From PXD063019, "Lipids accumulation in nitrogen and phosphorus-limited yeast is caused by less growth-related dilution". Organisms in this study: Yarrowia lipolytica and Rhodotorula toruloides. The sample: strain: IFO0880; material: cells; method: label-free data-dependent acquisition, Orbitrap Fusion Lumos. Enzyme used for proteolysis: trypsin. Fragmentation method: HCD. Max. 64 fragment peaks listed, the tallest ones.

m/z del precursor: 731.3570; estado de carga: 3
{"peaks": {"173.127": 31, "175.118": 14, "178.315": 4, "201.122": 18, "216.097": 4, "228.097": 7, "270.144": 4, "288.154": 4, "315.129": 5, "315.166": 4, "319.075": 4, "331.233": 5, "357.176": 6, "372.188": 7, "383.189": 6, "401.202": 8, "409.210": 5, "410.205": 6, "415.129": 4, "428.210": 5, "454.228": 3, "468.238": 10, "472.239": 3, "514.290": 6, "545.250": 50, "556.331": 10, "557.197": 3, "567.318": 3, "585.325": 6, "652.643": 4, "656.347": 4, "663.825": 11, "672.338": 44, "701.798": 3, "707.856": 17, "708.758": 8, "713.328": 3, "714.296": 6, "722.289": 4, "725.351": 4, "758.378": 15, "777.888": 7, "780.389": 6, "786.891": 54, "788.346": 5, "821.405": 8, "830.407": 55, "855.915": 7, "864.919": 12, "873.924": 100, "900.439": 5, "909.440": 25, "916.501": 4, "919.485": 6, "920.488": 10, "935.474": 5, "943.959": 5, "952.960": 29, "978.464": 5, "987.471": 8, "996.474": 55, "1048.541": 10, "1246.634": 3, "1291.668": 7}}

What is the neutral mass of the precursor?
2191.049 Da, found by subtracting 1.00728 from the m/z and multiplying the difference by 3.

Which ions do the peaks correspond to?
y16++: 873.924
y19++: 996.474
y15++: 830.407
y14++: 786.891
y11++: 672.338
a2: 173.127
y18++: 952.960
y17++: 909.440
b2: 201.122
y12++: 707.856
y13++: 758.378
y1: 175.118
y16-H2O++: 864.919
y11-NH3++: 663.825
y4: 556.331
y7++: 468.238
y19-H2O++: 987.471
y15-H2O++: 821.405
y14-H2O++: 777.888
b4-H2O: 357.176
internal-PPVD: 409.210
y7: 935.474
y18-H2O++: 943.959
b5-H2O: 428.210
y17-H2O++: 900.439
p-H2O+++: 725.351
b3: 288.154
b3-H2O: 270.144

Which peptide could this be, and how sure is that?
SLSSASSGTAPPVDYTDRQPR [99%]

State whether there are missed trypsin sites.
Missed sites: 1, after R18.

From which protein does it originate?
Uncharacterized protein (AAT19DRAFT_8806, A0A2T0AIA4, Rhodotorula toruloides), residues 273 to 293 (shared; other genes: 1).

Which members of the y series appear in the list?
y1, y4, y7, y11, y12, y13, y14, y15, y16, y17, y18 and y19.